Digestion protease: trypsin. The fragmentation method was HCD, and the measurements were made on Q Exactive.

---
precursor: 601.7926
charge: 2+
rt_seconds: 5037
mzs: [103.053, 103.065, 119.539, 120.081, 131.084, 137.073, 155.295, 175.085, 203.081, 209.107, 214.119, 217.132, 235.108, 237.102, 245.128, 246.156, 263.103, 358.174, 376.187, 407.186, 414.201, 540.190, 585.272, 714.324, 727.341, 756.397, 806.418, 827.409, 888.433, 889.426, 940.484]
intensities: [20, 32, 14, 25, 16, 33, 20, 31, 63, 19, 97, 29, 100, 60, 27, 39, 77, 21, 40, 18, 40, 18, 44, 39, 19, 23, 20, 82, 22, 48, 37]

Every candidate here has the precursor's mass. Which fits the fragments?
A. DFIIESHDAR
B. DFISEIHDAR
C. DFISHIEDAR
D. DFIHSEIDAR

Pick A, DFIIESHDAR. For the b and y ions, the match counts are 8 for A, 6 for B, 6 for C and 6 for D.

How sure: 99%
Ion assignments: 246.156 [y2]; 585.272 [y5]; 714.324 [y6]; 827.409 [y7]; 414.201 [y7++]; 940.484 [y8]; 263.103 [b2]; 376.187 [b3]; 358.174 [b3-H2O]; 235.108 [a2]; 120.081 [Imm-F]